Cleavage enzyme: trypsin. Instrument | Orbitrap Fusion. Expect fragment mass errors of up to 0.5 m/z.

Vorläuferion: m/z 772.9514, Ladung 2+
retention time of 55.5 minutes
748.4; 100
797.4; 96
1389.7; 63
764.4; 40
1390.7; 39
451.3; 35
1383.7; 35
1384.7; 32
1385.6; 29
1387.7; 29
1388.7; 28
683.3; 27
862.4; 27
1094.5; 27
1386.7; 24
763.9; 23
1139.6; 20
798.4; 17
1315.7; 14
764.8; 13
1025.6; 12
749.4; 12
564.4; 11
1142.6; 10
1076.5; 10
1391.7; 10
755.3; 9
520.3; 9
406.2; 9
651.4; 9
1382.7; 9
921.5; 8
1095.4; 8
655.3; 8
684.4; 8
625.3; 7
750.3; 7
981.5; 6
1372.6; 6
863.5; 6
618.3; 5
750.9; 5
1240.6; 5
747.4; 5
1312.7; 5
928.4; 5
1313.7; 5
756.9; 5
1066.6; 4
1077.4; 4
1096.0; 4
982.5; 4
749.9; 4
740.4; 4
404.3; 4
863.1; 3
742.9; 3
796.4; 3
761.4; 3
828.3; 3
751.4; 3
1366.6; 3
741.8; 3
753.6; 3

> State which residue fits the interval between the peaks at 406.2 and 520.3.
Spacing 114.1 -> asparagine (N), residue mass 114.0.

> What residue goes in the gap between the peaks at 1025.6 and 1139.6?
Subtraction gives 114.0, which matches the residue mass of asparagine (N) (114.0).

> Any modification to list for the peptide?
Reportable modification: yes; a TMTpro tag on the N-terminus and a TMTpro tag on K8.

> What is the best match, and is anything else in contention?
  [+304.2071]-TNYNPSLK[+304.2071] [0.99]

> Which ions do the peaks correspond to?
{"y1": 451.3, "y2": 564.4, "y3": 651.4, "y4": 748.4, "y5": 862.4, "y6": 1025.6, "y7": 1139.6, "b1": 406.2, "b2": 520.3, "b3": 683.3, "b4": 797.4, "b6": 981.5, "b7": 1094.5, "b7-H2O": 1076.5, "a3": 655.3, "a7": 1066.6, "p-H2O++": 764.4, "b3 13C": 684.4, "y4 13C": 749.4, "b4 13C": 798.4, "b6 13C": 982.5, "b7 13C": 1095.4}

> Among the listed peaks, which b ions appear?
b1, b2, b3, b4, b6 and b7.